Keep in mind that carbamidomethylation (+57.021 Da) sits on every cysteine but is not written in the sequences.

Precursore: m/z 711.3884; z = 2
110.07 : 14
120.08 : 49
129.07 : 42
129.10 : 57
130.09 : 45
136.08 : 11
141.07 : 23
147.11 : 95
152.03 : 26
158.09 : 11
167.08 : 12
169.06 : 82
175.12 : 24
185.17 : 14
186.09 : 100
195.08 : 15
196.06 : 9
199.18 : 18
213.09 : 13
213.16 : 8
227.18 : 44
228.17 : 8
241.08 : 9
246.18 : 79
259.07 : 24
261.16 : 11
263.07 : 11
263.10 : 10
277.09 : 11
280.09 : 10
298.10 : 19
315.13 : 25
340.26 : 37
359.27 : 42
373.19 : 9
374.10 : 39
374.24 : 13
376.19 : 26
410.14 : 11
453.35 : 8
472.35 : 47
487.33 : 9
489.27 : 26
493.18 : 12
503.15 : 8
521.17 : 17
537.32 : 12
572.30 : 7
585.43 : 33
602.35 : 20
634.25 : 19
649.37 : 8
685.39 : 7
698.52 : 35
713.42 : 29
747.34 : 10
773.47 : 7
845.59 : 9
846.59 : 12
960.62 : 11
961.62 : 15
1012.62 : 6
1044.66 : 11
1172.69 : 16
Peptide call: GQEM[Oxidation]DFLLLIVK (very high)
Calculated monoisotopic mass: 1420.7636 Da
Precursor error: -0.9 ppm
Intensity explained: 69%
Precursor neutral mass: 1420.762 Da
Residues whose order the peaks leave open: G1-Q2, M4-D5
Peaks accounted for:
110.07 : 14 ?
120.08 : 49 Imm-F
129.07 : 42 ?
129.10 : 57 y1-H2O
130.09 : 45 y1-NH3
136.08 : 11 ?
141.07 : 23 ?
147.11 : 95 y1
152.03 : 26 ?
158.09 : 11 a2
167.08 : 12 ?
169.06 : 82 b2-NH3
175.12 : 24 ?
185.17 : 14 internal IV-CO
186.09 : 100 b2
195.08 : 15 ?
196.06 : 9 ?
199.18 : 18 internal LL-CO
213.09 : 13 ?
213.16 : 8 internal IV
227.18 : 44 internal LL
228.17 : 8 y2-H2O
241.08 : 9 ?
246.18 : 79 y2
259.07 : 24 internal EM[Oxidation]-H2O
261.16 : 11 internal FL
263.07 : 11 internal M[Oxidation]D
263.10 : 10 internal DF
277.09 : 11 internal EM[Oxidation]
280.09 : 10 ?
298.10 : 19 b3-NH3
315.13 : 25 b3
340.26 : 37 internal LLL
359.27 : 42 y3
373.19 : 9 ?
374.10 : 39 ?
374.24 : 13 internal FLL
376.19 : 26 internal DFL
410.14 : 11 internal M[Oxidation]DF
453.35 : 8 internal LLLI
472.35 : 47 y4
487.33 : 9 internal FLLL
489.27 : 26 internal DFLL
493.18 : 12 ?
503.15 : 8 ?
521.17 : 17 ?
537.32 : 12 ?
572.30 : 7 ?
585.43 : 33 y5
602.35 : 20 ?
634.25 : 19 ?
649.37 : 8 ?
685.39 : 7 ?
698.52 : 35 y6
713.42 : 29 ?
747.34 : 10 ?
773.47 : 7 ?
845.59 : 9 y7
846.59 : 12 ?
960.62 : 11 ?
961.62 : 15 ?
1012.62 : 6 ?
1044.66 : 11 ?
1172.69 : 16 y10-CH4SO

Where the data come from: Organisms in this study: Spodoptera frugiperda and Trichoplusia ni. Sample conditions: strain: Sf21; material: cells; extract: tryptic peptides, high pH reversed-phase prefractionated; method: MaxQuant Andromeda peak list, HCD FTMS. The enzyme used for digestion was trypsin. Fragments with a clear isotope pattern were recalculated as singly charged ions.